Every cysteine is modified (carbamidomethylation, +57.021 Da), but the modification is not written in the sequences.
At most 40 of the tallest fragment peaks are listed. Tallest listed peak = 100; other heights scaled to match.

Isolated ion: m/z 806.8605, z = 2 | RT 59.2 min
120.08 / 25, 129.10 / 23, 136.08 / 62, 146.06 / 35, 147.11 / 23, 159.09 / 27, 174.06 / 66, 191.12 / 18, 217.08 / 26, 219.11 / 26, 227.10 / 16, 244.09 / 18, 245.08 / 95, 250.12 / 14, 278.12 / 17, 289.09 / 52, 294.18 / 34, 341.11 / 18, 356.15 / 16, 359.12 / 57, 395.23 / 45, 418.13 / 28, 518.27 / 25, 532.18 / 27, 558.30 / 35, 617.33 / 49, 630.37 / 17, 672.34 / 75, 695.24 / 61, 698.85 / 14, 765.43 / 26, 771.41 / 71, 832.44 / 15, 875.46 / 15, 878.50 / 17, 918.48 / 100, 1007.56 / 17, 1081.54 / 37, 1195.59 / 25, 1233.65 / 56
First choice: (ac)-MDENYFVNYTFK (0.99)
Modifications: acetylation on the N-terminus
Chemical formula: C75H101N15O23S
Mass error: +9.2 ppm
Matched intensity: 75%
Measured neutral mass: 1611.706 Da
What each peak is: {"F immonium": 120.08, "y1-18": 129.10, "Y immonium": 136.08, "a1": 146.06, "y1": 147.11, "b1": 174.06, "internal DE-28": 217.08, "internal EN": 244.09, "internal DE": 245.08, "internal NY-28": 250.12, "internal NY": 278.12, "b2": 289.09, "y2": 294.18, "internal DEN-18": 341.11, "internal DEN": 359.12, "y3": 395.23, "b3": 418.13, "b4": 532.18, "y4": 558.30, "y5": 672.34, "b5": 695.24, "y6": 771.41, "y7": 918.48, "y8": 1081.54, "y9": 1195.59}

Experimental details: Material from Homo sapiens was analysed. MS/MS fragmentation: HCD.